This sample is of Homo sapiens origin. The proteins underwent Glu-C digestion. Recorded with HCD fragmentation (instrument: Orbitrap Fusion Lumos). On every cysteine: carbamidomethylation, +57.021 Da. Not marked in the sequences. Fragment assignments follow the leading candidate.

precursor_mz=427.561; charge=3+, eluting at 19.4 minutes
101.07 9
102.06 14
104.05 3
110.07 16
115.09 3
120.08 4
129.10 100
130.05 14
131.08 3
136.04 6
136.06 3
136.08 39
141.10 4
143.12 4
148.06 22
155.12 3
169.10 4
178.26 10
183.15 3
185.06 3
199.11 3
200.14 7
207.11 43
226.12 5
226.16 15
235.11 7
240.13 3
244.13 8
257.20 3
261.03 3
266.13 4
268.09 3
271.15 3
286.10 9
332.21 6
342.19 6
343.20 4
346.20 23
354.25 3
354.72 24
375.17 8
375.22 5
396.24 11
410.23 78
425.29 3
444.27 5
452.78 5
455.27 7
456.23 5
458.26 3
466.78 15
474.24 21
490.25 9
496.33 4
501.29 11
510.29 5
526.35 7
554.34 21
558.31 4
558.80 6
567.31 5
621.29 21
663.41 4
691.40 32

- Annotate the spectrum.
  148.06  y1 +E
271.15  b2 +NR
342.19  b3 +A
455.27  b4 +L
554.34  b5 +V
691.40  b6 +H
346.20  b6^2+
410.23  b7^2+ +Q
466.78  b8^2+ +L
510.29  b9^2+ +S
567.31  b10^2+ +N
130.05  y1-H2O
458.26  b8-NH3^2+
501.29  b9-H2O^2+
558.31  b10-H2O^2+
558.80  b10-NH3^2+
526.35  a5
663.41  a6
101.07  imm. Q
102.06  imm. E
110.07  imm. H

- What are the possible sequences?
  NRALVHQLSNE [confident, 99%]

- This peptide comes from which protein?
  Oxysterol-binding protein-related protein 3 (OSBPL3, Q9H4L5), residues 429 to 439.

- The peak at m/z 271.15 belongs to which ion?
  The peak at m/z 271.15 is assigned to b2, which represents the first 2 residues (NR), charge 1+.

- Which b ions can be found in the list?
  b2, b3, b4, b5, b6, b7, b8, b9 and b10.